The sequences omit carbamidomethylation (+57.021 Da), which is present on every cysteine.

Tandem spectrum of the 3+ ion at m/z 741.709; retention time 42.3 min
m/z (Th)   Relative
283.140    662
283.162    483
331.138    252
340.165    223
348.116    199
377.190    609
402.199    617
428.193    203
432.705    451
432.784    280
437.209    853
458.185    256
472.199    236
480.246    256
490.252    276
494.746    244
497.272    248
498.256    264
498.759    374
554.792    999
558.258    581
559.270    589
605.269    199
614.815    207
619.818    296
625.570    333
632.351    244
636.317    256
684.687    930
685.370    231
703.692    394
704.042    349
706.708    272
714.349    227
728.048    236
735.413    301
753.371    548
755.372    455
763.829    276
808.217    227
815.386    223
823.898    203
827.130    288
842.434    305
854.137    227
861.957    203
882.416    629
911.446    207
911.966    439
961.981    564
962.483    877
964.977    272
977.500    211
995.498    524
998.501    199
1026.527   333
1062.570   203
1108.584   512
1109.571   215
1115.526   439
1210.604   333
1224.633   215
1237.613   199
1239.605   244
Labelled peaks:
283.14 → b3-H2O
283.16 → y4^2
340.17 → y5-NH3^2
377.19 → y6^2
402.20 → b4
428.19 → b8-H2O^2
432.71 → y7-H2O^2
437.21 → y3
497.27 → b5-H2O
498.26 → y8^2
554.79 → y9^2
558.26 → b10^2
614.82 → b11^2
753.37 → y6
755.37 → b14-H2O^2
882.42 → y7
911.45 → y15^2
961.98 → y16^2
962.48 → y16^2 iso1
977.50 → y8-H2O
995.50 → y8
1108.58 → y9
1115.53 → b10
1210.60 → b11-H2O
1237.61 → y10
Call: DGKTLNDELEIIEGMKFDR (prob. 90%)
Elemental formula: C95H155N25O34S | Theoretical neutral mass: 2222.0889 Da | Order not shown by the fragments: D1-K3, L5-L9, G14-M15, F17-R19

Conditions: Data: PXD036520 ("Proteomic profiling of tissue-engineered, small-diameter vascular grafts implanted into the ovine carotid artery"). Sample source (organism): Ovis aries. The protease used was trypsin. Mass spectrometer: timsTOF Pro.